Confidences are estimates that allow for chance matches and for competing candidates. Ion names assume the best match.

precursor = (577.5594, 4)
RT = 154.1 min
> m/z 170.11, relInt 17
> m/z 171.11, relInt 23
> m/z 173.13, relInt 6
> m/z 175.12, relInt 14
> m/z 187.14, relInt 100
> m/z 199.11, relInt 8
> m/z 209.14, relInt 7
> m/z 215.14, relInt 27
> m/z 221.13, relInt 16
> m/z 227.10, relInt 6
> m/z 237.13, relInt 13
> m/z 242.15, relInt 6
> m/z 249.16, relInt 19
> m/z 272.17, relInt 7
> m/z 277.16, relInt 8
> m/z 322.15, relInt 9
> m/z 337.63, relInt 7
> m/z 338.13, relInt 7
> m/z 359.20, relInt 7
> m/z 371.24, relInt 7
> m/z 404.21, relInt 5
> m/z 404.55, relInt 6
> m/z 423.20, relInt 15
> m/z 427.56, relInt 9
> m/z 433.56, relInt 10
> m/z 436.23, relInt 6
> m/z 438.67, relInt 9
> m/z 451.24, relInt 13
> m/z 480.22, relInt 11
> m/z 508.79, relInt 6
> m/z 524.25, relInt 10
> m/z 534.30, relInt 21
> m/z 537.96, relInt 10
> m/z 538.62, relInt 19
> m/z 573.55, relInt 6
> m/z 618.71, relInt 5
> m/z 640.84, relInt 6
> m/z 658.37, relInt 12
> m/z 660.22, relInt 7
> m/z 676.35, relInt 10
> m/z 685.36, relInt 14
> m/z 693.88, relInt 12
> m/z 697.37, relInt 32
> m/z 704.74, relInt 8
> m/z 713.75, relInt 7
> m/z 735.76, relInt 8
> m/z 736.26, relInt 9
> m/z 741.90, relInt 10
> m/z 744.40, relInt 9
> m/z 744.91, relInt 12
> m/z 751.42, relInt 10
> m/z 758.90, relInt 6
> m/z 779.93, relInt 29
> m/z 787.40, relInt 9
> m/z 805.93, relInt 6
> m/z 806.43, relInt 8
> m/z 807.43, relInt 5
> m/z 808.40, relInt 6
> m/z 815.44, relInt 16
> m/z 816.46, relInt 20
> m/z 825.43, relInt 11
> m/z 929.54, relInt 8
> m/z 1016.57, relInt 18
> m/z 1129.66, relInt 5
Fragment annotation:
- 175.12: y1
- 272.17: y2
- 371.24: y3
- 534.30: y4
- 697.37: y5
- 825.43: y6
- 237.13: b2
- 436.23: b4
- 404.55: b11 3+
- 433.56: b12 3+
- 685.36: b13 2+
- 741.90: b14 2+
- 805.93: b15 2+
- 808.40: y6-NH3
- 640.84: b12-H2O 2+
- 676.35: b13-H2O 2+
- 209.14: a2
- 806.43: b15 2+ iso1
Proposed sequence: HVQAIFAHLGHSALQYYVPR (confidence 99%)
Modifications: none; Theoretical neutral mass: 2306.2073 Da; Mass error: +0.5 ppm; Backbone bonds with an ion: 11 of 19; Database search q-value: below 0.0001; From protein: Probable ubiquitin carboxyl-terminal hydrolase FAF (faf, P55824); Protein positions: 1761-1780; Organism: Drosophila melanogaster; Precursor neutral mass: 2306.208 Da
Looks chimeric with: VAATADALSLGDLVEKR/3 at m/z 576.99, with b2 171.11, b3 242.15, y7 816.46, y8 929.54, y9 1016.57, y10 1129.66

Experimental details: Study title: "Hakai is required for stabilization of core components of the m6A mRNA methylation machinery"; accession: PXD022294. Organism: Drosophila melanogaster. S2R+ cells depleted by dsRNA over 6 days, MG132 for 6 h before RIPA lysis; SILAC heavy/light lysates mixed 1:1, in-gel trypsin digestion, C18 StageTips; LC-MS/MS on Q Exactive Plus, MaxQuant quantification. Conditions of this sample: strain: S2R+; material: cells; genotype: control knockdown (lacZ dsRNA). The protease used was trypsin. The measurements used Q Exactive Plus as the mass spectrometer and HCD for fragmentation.